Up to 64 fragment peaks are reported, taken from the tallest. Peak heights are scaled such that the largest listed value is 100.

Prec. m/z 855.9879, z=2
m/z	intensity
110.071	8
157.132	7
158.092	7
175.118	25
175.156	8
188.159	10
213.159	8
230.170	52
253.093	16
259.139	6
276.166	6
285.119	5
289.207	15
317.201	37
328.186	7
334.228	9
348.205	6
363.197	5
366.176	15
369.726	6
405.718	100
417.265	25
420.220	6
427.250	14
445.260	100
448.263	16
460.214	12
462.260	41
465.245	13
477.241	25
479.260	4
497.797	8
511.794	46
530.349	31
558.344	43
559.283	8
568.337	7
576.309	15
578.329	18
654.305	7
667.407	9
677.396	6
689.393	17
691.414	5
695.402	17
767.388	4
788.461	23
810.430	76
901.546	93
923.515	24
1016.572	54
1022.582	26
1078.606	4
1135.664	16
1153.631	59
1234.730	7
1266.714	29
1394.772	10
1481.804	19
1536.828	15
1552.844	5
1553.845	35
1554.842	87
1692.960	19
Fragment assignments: 175.118 (y1), 276.166 (y2), 363.197 (y3), 420.220 (y4), 477.241 (y5), 576.309 (y6), 689.393 (y7), 788.461 (y8), 901.546 (y9), 1016.572 (y10), 1153.631 (y11), 1266.714 (y12), 1394.772 (y13), 317.201 (b1), 445.260 (b2), 558.344 (b3), 695.402 (b4), 810.430 (b5), 923.515 (b6), 1022.582 (b7), 511.794 (b7++), 1135.664 (b8), 568.337 (b8++), 1234.730 (b9), 158.092 (y1-NH3), 259.139 (y2-NH3), 460.214 (y5-NH3), 559.283 (y6-NH3), 427.250 (b2-H2O), 677.396 (b4-H2O), 289.207 (a1), 417.265 (a2), 530.349 (a3), 667.407 (a4), 213.159 (internal IV), 253.093 (internal HD), 328.186 (internal DIV), 366.176 (internal IHD), 465.245 (internal HDIV), 479.260 (internal IHDI), 110.071 (imm. H), 230.170 (intact tag)
Putative peptide: (tmt)-SQIHDIVLVGGSTR 99%
PTMs: a TMT 6/10/11-plex tag on the N-terminus; Elemental formula: C71[13C]4H128N21[15N]O23; Calculated monoisotopic mass: 1709.9627 Da; Precursor error: -0.9 ppm; Species: Mus musculus

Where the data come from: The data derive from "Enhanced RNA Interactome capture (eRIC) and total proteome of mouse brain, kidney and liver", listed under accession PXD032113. Sample species: Mus musculus. Recorded for this sample: strain: C57BL/6J; genotype: wild type. Proteolysis was carried out with trypsin. Tandem mass spectra were obtained on Orbitrap Fusion Lumos.